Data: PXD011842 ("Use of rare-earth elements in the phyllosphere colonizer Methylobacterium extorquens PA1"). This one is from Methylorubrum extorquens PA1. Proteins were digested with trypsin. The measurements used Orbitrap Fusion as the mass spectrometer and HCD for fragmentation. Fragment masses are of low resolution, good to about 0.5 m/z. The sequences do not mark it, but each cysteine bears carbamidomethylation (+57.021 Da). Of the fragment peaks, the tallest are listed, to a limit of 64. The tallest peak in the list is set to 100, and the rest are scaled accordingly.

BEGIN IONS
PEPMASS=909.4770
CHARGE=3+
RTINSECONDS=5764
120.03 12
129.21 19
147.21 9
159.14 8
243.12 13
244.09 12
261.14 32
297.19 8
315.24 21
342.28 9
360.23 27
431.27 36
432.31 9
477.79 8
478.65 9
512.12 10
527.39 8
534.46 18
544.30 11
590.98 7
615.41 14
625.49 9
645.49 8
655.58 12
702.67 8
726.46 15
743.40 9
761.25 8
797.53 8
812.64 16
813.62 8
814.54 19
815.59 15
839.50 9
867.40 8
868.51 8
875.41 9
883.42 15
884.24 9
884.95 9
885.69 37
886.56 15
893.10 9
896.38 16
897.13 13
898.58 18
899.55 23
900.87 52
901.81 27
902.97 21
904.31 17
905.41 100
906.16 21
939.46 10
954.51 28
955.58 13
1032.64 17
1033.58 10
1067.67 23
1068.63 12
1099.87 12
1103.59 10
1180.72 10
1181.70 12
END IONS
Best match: AGWKPADLDLIEANEAFAAQALAVNK
Estimated probability: 99%
Other candidates: none in contention
PTMs: none
Share of listed intensity explained: 51%
Cleavages seen: 18 of 25
Interpreted peaks:
| m/z | ion |
|---|---|
| 885.69 | y9 |
| 431.27 | y4 |
| 261.14 | y2 |
| 954.51 | b9 |
| 360.23 | y3 |
| 1067.67 | b10 |
| 315.24 | b3 |
| 814.54 | y8 |
| 129.21 | b2 or y1-H2O |
| 534.46 | b10++ |
| 1032.64 | y10 |
| 812.64 | b15++ |
| 886.56 | y9 iso1 |
| 726.46 | b7 |
| 615.41 | y6 |
| 955.58 | b9 iso1 |
| 655.58 | b12++ |
| 120.03 | imm(F) |
| 1068.63 | b10 iso1 |
| 544.30 | y5 |
| 1103.59 | y11 |
| 1180.72 | b11 |
| 1033.58 | y10 iso1 |
| 147.21 | y1 |
| 432.31 | y4 iso1 |
| 743.40 | y7 |
| 839.50 | b8 |
| 342.28 | y3-H2O |
| 868.51 | y9-NH3 |
| 159.14 | imm(W) |
| 477.79 | b9++ |
| 527.39 | y5-NH3 |
| 297.19 | b3-H2O |
| 797.53 | y8-NH3 |
| 590.98 | b11++ |